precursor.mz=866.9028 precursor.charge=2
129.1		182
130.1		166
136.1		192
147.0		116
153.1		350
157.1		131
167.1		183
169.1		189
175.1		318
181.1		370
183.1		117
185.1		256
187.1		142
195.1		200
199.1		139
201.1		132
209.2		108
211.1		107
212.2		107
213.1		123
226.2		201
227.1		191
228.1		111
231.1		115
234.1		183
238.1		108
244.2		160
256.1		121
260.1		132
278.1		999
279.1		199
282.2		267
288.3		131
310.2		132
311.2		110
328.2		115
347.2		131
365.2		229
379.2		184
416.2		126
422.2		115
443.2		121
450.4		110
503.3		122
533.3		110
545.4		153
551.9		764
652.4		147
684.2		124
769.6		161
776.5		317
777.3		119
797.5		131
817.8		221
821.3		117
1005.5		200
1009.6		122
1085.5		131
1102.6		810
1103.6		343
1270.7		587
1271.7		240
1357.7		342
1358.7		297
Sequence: T(+79.97)PPSPAPPSFEEQLR
Probability correct: 75%
Other possibilities: TPPS(+79.97)PAPPSFEEQLR [20%]
Organism: Mus musculus; Observed mass: 1731.791 Da
Peak identities (best match): b(3)-H3PO4 278.1, y(9) 1102.6, y(9)^2+ 551.9, y(11) 1270.7, b(2)-H3PO4 181.1, y(9) M+1 1103.6, y(12) 1357.7, y(1) 175.1, y(14)^2+ 776.5, y(12) M+1 1358.7, y(11) M+1 1271.7, b(4)-H3PO4 365.2, y(8) 1005.5, b(2) 279.1, y(4) 545.4, y(2) 288.3, y(9)-NH3 1085.5, y(1)-H2O 157.1, y(3) 416.2, y(8)^2+ 503.3, b(6)-H3PO4 533.3

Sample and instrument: Origin (species): Mus musculus. The instrument was Orbitrap Fusion Lumos. Fragments were measured at unit resolution, so match them within 0.5 m/z.